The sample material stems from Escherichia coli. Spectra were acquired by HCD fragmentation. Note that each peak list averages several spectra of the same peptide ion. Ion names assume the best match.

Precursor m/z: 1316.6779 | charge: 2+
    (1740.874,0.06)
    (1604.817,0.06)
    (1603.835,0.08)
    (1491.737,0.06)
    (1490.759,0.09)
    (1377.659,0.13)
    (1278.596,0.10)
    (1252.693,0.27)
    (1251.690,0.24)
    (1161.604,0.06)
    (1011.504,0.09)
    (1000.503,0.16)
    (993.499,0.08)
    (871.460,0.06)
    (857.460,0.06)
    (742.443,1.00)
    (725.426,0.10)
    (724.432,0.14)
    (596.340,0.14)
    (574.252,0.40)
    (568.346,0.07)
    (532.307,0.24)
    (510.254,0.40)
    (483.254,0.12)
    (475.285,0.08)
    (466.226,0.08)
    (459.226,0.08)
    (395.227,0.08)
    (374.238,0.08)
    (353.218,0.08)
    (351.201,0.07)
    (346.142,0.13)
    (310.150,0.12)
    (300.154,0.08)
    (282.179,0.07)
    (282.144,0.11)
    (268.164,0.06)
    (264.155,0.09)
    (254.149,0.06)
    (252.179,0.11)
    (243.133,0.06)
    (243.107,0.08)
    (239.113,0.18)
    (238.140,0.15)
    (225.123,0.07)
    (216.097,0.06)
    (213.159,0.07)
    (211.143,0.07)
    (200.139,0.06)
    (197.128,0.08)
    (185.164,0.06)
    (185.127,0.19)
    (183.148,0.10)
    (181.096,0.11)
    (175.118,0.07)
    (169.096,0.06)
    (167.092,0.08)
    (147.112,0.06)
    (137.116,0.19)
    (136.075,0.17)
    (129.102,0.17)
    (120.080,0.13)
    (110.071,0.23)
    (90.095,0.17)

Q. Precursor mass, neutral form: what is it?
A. A neutral mass of 2631.341 Da follows from (m/z − 1.00728) × 2.

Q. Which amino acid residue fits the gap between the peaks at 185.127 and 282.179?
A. Spacing 97.052 -> proline (P), residue mass 97.053.

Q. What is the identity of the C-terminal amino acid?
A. R, arginine.

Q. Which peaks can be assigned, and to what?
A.
| m/z | ion |
|---|---|
| 110.071 | immonium H |
| 120.080 | immonium F |
| 136.075 | immonium Y |
| 185.127 | y1 |
| 225.123 | b2-H2O |
| 243.133 | b2 |
| 282.144 | b3-H2O |
| 282.179 | y2 |
| 300.154 | b3 |
| 353.218 | y3 |
| 871.460 | y8 |
| 1000.503 | y9 |
| 1011.504 | b9-H2O |
| 1278.596 | y11 |
| 1377.659 | y12 |
| 1490.759 | y13 |
| 1603.835 | y14 |
| 1604.817 | y14 isotope |
| 1740.874 | y15 |

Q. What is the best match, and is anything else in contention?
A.
  ELGVNQDK[Label:13C(6)15N(2)]HLIVYDEGNLFSAPR[Label:13C(6)15N(4)] (99%)

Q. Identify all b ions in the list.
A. b2 and b3.

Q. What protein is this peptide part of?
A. 3-mercaptopyruvate sulfurtransferase (sseA, P31142), residues 81 to 103.

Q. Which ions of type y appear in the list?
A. y1, y2, y3, y8, y9, y11, y12, y13, y14 and y15.

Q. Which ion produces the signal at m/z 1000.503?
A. The peak at m/z 1000.503 is the ion y9, which here means the last 9 residues (EGNLFSAPR), charge 1+.